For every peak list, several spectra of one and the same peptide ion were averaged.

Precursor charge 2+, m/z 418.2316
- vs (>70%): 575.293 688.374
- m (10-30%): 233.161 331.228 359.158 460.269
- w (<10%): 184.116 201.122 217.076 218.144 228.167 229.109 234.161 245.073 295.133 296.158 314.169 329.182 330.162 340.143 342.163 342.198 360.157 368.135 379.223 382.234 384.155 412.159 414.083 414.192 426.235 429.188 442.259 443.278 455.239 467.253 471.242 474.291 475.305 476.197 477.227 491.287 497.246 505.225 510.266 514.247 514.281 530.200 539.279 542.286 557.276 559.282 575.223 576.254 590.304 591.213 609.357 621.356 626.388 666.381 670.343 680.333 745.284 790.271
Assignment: FLDELAK - 0.99
Mods: none; Molecular formula: C39H62N8O12; Monoisotopic mass: 834.4487 Da; Residues whose order the peaks leave open: A6-K7
Fragment annotation: 201.122 (y2-NH3) | 217.076 (DE-CO internal) | 218.144 (y2) | 233.161 (a2) | 234.161 (a2 13C) | 245.073 (DE internal) | 296.158 (ELA-H2O internal) | 314.169 (ELA internal) | 331.228 (y3) | 429.188 (DELA internal) | 442.259 (y4-H2O) | 460.269 (y4) | 471.242 (LDEL internal) | 477.227 (a4) | 505.225 (b4) | 575.293 (y5) | 688.374 (y6)

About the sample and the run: The specimen is from Zea mays. Fragment ions were generated by CID.